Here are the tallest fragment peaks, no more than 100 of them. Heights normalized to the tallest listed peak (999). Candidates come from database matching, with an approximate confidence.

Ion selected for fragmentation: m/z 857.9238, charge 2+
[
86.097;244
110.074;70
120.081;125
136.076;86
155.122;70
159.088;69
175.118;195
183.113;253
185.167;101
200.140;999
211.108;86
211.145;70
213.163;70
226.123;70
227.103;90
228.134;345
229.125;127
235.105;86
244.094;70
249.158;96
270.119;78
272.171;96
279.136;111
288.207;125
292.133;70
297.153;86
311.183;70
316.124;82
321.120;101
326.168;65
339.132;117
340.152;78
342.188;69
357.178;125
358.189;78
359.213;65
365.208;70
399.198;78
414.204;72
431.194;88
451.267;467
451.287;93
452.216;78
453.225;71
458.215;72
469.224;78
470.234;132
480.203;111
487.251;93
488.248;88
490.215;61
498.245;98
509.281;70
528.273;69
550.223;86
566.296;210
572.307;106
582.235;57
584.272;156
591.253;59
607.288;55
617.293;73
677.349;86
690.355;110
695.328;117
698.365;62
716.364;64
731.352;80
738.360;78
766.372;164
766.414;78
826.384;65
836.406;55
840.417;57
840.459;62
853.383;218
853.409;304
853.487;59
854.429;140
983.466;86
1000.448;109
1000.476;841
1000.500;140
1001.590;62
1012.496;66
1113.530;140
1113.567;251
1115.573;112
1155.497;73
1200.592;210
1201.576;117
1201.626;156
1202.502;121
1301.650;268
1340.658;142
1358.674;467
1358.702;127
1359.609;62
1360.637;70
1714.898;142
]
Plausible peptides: {"NIEGTSLFSAEDYLR": "leaning, 70%", "NLEGTSLFSAEDYLR": "doubtful, 30%"}
Neutral mass: 1713.833 Da
Fragment annotation for the first candidate: 200.140 a(2); 1000.476 y(8); 451.267 y(3); 1358.674 y(12); 228.134 b(2); 853.409 y(7); 1301.650 y(11); 1113.567 y(9); 86.097 immonium L/I; 566.296 y(4); 1200.592 y(10); 175.118 y(1); 766.372 y(6); 584.272 b(6)-H2O; 1340.658 y(12)-H2O; 288.207 y(2); 120.081 immonium F; 357.178 b(3); 695.328 y(5); 1201.576 y(10) isotope; 983.466 y(8)-NH3; 136.076 immonium Y; 211.108 b(2)-NH3; 235.105 int FS; 340.152 b(3)-NH3; 414.204 b(4); 836.406 y(7)-NH3

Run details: Sample organism: Schistosoma haematobium. Recorded for this sample: run type: fraction series; strain: Egyptian strain; extract: OFFGEL fraction, trypsin digest; fraction: 6. The enzyme used for digestion was trypsin. The mass spectrometer used for acquisition was TripleTOF 5600.